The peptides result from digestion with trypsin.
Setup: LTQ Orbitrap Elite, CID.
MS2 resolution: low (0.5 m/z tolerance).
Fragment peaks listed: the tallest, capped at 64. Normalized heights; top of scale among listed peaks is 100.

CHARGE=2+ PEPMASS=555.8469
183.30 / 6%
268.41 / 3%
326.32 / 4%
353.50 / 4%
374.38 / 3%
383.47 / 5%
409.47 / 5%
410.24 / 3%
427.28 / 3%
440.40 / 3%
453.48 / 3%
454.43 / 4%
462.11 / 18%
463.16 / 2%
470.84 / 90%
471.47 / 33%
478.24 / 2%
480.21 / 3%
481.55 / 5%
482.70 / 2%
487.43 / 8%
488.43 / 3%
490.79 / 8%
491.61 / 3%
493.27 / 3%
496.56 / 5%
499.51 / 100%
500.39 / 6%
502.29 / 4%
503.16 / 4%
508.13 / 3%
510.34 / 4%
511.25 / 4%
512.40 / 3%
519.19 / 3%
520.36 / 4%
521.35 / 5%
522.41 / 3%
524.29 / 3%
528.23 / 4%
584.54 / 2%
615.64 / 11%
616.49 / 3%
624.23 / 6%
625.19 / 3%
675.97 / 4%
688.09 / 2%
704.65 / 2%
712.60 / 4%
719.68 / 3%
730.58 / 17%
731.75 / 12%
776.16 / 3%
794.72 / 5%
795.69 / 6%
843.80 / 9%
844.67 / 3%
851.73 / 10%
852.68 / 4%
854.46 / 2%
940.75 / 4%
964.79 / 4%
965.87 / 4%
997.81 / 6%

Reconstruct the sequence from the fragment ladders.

Given a precursor m/z of 555.8469 and a charge of 2+, the neutral mass equals 1109.679 Da.

The y ladder begins at 19.018 (water plus a proton) and is read from the C-terminus:
y? 374.38: +355.36 = a stretch that the mass alone does not identify
y? 487.43: +113.05 = L/I
y? 615.64: +128.21 = K/Q
y? 730.58: +114.94 = D
y? 843.80: +113.22 = L/I
y? 940.75: +96.95 = P
y? 997.81: +57.06 = G
Delta mass, final y ion to intact peptide (MH+): 112.88 = L/I

Start at 1.007 (a proton) and follow the b series from the N-terminus:
b? 268.41: +267.40 = a stretch that the mass alone does not identify
b? 496.56: +228.15 = perhaps D + L/I, or E + V, or M + P, or N + N (order unknown)
b? 851.73: +355.17 = a stretch that the mass alone does not identify
b? 964.79: +113.06 = L/I
Last b -> MH+ - H2O (whole peptide): 127.89 = K/Q

Across the two ladders, b 851.73 to the complement of y 374.38: 114.42 = N

The spectrum matches LGPLDKLNLK, whose calculated mass is 1109.681 Da. The masses do not tell L from I or K from Q, so that choice is not read from the ladders.

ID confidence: firm
Peak annotations: 268.41: b3 | 353.50: a4 | 374.38: y3 | 462.11: y8-H2O(2+) | 470.84: y8(2+) | 487.43: y4 | 488.43: y4 13C | 490.79: y9-H2O(2+) | 496.56: b5 | 499.51: y9(2+) | 615.64: y5 | 616.49: y5 13C | 712.60: y6-H2O | 719.68: b7-H2O | 730.58: y6 | 843.80: y7 | 844.67: y7 13C | 851.73: b8 | 852.68: b8 13C | 940.75: y8 | 964.79: b9 | 997.81: y9